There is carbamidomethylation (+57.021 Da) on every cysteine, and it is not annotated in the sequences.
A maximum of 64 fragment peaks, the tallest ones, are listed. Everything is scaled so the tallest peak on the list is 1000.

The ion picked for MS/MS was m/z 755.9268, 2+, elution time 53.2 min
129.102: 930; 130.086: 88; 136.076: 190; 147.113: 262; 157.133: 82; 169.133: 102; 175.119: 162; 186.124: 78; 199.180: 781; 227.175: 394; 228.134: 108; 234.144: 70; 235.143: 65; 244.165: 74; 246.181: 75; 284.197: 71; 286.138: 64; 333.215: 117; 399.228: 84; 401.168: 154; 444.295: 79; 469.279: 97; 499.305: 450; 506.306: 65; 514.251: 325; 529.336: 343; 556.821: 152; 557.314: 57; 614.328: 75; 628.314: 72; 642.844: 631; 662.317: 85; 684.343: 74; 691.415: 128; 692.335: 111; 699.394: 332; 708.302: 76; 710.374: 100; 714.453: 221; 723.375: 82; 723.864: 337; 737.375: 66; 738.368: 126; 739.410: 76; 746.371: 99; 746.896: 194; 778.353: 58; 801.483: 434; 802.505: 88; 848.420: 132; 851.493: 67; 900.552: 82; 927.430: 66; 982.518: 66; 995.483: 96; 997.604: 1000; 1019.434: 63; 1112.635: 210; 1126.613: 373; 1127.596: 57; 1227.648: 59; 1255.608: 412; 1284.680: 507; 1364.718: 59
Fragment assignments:
y1-H2O: 129.102
y1-NH3: 130.086
y1: 147.113
int GK: 186.124
a2: 199.180
b2: 227.175
y2: 246.181
b3: 284.197
int LGD: 286.138
y3: 333.215
b4: 399.228
int LGDD: 401.168
int PVSGK: 469.279
y10^2+: 499.305
b5: 514.251
y5: 529.336
y11^2+: 556.821
y12^2+: 614.328
y13^2+: 642.844
y14^2+: 699.394
b7: 710.374
y7: 714.453
y8: 801.483
y9: 900.552
b10: 982.518
y10: 997.604
y11: 1112.635
y12: 1227.648
y13: 1284.680
Assignment: ILGDDPVSGKPVSVK [50%]; alternatively LLGDDPVSGKPVSVK [50%]
Measured neutral mass: 1509.839 Da

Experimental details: Peptides were produced with trypsin as the protease. The peptide ions were fragmented by HCD; the mass spectrometer was Orbitrap Exploris 480.